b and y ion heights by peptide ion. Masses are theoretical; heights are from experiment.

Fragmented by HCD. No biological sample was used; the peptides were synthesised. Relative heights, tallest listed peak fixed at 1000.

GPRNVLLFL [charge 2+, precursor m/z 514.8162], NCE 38
132.102 [200] y1
262.651 [20] b5^2
279.170 [420] y2
311.183 [60] b3
319.193 [30] b6^2
425.226 [60] b4
524.294 [270] b5
637.378 [900] b6
750.462 [1000] b7
897.531 [130] b8

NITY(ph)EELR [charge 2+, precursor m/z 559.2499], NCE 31
175.119 [80] y1
228.134 [100] b2
288.203 [90] y2
329.182 [20] b3
417.246 [40] y3
445.686 [90] y6^2
502.228 [20] y7^2
546.288 [80] y4
789.318 [210] y5
890.366 [1000] y6
1003.450 [20] y7

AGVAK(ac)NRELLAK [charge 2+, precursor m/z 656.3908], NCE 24
147.113 [570] y1
218.150 [780] y2
228.134 [80] b3
299.171 [70] b4
331.234 [280] y3
434.735 [80] b8^2
444.318 [270] y4
491.277 [380] b9^2
507.309 [60] y8^2
542.827 [270] y9^2
547.819 [380] b10^2
583.338 [270] b11^2
592.362 [210] y10^2
620.872 [80] y11^2
843.505 [80] y7
868.464 [310] b8
981.548 [410] b9
1013.610 [60] y8
1084.647 [90] y9
1094.632 [1000] b10
1165.669 [900] b11

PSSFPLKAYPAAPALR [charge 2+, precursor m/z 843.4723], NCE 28
175.119 [100] y1
185.092 [60] b2
272.124 [160] b3
419.193 [150] b4
456.293 [120] y4
516.245 [60] b5
527.330 [30] y5
529.311 [90] y10^2
585.853 [20] y11^2
598.367 [30] y6
629.329 [60] b6
634.380 [500] y12^2
664.356 [10] b13^2
695.420 [780] y7
699.874 [10] b14^2
707.914 [190] y13^2
751.430 [130] y14^2
757.424 [150] b7
794.946 [190] y15^2
828.461 [210] b8
858.483 [590] y8
929.520 [800] y9
991.525 [220] b9
1057.615 [320] y10
1159.615 [10] b11
1170.699 [140] y11
1230.652 [90] b12
1267.752 [1000] y12
1414.821 [30] y13
1501.853 [30] y14
1511.826 [30] b15
1588.885 [20] y15

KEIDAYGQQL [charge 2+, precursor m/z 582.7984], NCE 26
132.102 [130] y1
258.145 [40] b2
260.160 [350] y2
360.682 [40] b6^2
371.229 [180] b3
388.219 [30] y3
389.193 [90] b7^2
445.241 [80] y4
453.222 [190] b8^2
486.256 [150] b4
517.251 [180] b9^2
557.293 [380] b5
608.304 [90] y5
679.341 [30] y6
720.356 [1000] b6
777.378 [300] b7
905.436 [800] b8
907.452 [20] y8
1033.495 [260] b9

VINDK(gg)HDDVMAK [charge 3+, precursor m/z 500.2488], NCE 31
147.113 [130] y1
213.160 [130] b2
218.150 [150] y2
327.203 [10] b3
349.190 [80] y3
408.189 [20] y7^2
448.259 [80] y4
526.244 [10] b8^2
529.258 [170] y8^2
563.286 [40] y5
586.772 [220] y9^2
643.793 [1000] y10^2
678.313 [80] y6
700.335 [450] y11^2
815.372 [130] y7
1051.480 [20] b8
1057.510 [10] y8
1172.536 [10] y9

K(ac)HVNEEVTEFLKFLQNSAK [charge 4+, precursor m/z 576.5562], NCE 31
147.113 [90] y1
308.172 [170] b2
325.666 [50] b5^2
390.188 [70] b6^2
407.240 [70] b3
419.225 [50] y4
468.269 [150] y8^2
521.283 [170] b4
524.811 [80] y9^2
598.345 [340] y10^2
650.326 [380] b5
660.367 [140] y6
662.867 [270] y11^2
713.390 [1000] y12^2
762.925 [320] y13^2
779.368 [700] b6
807.436 [380] y7
827.446 [60] y14^2
878.437 [60] b7
935.531 [150] y8
1048.615 [80] y9